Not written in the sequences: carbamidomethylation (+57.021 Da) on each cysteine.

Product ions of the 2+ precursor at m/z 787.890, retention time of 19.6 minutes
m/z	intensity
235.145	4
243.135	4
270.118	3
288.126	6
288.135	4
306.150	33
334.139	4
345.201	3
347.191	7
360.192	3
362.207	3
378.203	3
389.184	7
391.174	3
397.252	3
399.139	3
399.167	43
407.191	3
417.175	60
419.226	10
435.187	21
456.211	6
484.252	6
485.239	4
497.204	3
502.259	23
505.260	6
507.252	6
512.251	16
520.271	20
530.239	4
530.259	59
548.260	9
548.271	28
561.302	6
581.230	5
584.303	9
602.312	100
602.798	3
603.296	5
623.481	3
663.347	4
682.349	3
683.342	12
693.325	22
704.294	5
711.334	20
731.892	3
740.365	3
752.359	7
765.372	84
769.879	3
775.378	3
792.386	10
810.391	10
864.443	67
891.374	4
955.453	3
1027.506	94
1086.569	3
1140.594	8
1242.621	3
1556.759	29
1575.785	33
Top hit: EGFTIYVYPGTAEK
How sure: 99%
Modified residues: none
Chemical formula: C74H107N15O23
Calculated monoisotopic mass: 1573.7664 Da
Cleavages seen: 8 of 13
Source protein: YD repeat protein (Amuc_1143, B2UR84)
Protein positions: 1953-1966
Precursor neutral mass: 1573.765 Da
Order taken from the database: E1-F3, G10-T11, A12-K14
Peak identities: 334.139 -> b3 | 347.191 -> y3 | 360.192 -> VYP internal | 362.207 -> FTI internal | 378.203 -> TIY internal | 407.191 -> a4 | 417.175 -> b4-H2O | 419.226 -> GFTI internal | 435.187 -> b4 | 456.211 -> PGTAE internal | 505.260 -> y5 | 520.271 -> a5 | 530.259 -> b5-H2O | 548.271 -> b5 | 584.303 -> y6-H2O | 602.312 -> y6 | 683.342 -> a6 | 693.325 -> b6-H2O | 711.334 -> b6 | 765.372 -> y7 | 792.386 -> b7-H2O | 864.443 -> y8 | 955.453 -> b8-H2O | 1027.506 -> y9 | 1140.594 -> y10

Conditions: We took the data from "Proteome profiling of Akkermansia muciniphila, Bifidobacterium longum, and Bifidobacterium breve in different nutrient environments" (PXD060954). The sample material stems from Akkermansia muciniphila ATCC BAA-835. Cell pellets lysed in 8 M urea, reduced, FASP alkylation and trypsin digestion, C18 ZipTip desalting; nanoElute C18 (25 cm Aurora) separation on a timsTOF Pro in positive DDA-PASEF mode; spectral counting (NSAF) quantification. Sample details: strain: ATCC BAA-835; treatment: monoculture; medium: BHI base medium; material: cell pellet; time: 24 h. Digestion protease: trypsin. These spectra were measured on timsTOF Pro.